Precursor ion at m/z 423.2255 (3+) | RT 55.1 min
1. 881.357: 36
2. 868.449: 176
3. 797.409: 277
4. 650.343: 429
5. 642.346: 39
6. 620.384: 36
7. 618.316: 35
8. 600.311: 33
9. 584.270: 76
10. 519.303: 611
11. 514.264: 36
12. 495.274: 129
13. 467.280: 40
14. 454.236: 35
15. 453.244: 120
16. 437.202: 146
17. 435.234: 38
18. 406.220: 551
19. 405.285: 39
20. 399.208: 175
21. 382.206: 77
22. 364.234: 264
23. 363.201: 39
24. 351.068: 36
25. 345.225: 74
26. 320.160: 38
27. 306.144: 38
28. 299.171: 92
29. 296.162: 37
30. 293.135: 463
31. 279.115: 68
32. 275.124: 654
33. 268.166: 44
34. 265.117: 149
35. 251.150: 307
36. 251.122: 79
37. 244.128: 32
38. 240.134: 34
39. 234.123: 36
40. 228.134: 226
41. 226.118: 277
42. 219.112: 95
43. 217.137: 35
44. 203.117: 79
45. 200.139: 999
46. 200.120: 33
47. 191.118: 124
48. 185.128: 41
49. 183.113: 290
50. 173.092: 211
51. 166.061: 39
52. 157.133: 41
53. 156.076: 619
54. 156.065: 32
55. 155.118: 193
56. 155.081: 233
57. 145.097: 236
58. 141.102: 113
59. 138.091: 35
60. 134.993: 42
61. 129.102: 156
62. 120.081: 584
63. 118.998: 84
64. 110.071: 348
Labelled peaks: y1 +H (156.076), y2 +H (293.135), y3 +I (406.220), y4 +I (519.303), y5 +M (650.343), y6 +F (797.409), y6++ (399.208), y7 +A (868.449), b2 +NL (228.134), b3 +A (299.171), y2-H2O (275.124), b4-H2O (382.206), b5-H2O (453.244), b6-H2O (600.311), a2 (200.139), AT-CO internal (145.097), AT-H2O internal (155.081), LA-CO internal (157.133), AT internal (173.092), LA internal (185.128), AF-CO internal (191.118), AF internal (219.112), ATA-H2O internal (226.118), ATA internal (244.128), FM-CO internal (251.122), IH internal (251.150), FM internal (279.115), TAF internal (320.160), IIH internal (364.234), MIIH internal (495.274), imm(H) (110.071), imm(F) (120.081)
Call: NLATAFMIIHH [0.99]
Mods: none
Monoisotopic mass: 1266.6543 Da
Backbone bonds with an ion: 9 of 10
Neutral mass: 1266.655 Da
Order not shown by the fragments: N1-L2

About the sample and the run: Organism(s): Homo sapiens. MS2 fragmentation method: HCD.